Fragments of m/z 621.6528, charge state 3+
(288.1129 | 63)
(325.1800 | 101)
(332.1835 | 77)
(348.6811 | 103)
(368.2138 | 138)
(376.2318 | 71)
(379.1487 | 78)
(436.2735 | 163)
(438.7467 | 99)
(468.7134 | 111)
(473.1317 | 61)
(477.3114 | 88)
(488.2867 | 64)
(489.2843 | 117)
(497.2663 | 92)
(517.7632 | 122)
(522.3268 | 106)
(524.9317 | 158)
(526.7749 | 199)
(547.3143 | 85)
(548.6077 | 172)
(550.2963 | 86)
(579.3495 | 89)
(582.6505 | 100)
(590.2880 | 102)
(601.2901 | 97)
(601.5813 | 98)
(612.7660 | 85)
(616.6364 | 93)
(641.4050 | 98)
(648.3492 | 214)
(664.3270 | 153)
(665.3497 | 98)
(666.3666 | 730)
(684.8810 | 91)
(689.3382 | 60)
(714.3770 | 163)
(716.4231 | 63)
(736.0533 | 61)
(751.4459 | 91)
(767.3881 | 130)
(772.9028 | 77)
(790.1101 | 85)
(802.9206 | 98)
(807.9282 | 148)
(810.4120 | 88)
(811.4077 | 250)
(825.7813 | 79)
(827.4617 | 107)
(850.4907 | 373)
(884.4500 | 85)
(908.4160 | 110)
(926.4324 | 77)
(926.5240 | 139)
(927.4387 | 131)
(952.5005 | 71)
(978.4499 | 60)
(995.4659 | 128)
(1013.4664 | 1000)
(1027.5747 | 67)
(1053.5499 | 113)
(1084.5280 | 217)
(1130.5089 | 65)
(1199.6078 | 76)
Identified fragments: y4 (550.30); y6 +FN (811.41); y7 +D (926.43); y8 +S (1013.47); b6 (666.37); b8 +LA (850.49); b10^2 +SD (526.77); b11 +F (1199.61); y7-18 (908.42); y10-18^2 (590.29); b6-18 (648.35)
Rank 1: RLHGTTLASDFNDFIR
Posterior probability: 90%
Modifications: none | Elemental formula: C82H127N25O25 | Monoisotopic mass: 1861.9435 Da | Precursor error: -3.7 ppm | Explained intensity: 37% | Bond coverage: 6 of 15 | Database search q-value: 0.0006 | Protein: Outer dense fiber protein 2 (Odf2, A3KGW0) | Observed mass: 1861.937 Da | Order taken from the database: R1-T6, L7-A8, D13-R16

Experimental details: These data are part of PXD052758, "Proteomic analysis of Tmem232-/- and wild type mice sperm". The sample derives from Mus musculus. Recorded for this sample: material: sperm from caudal epididymis; time: 8 weeks old; multiplexed genotypes: Tmem232 knockout and wild type. Digestion was done with trypsin. The instrument in this experiment was timsTOF Pro. Where isotope peaks gave a fragment's charge, it was converted to its singly charged m/z.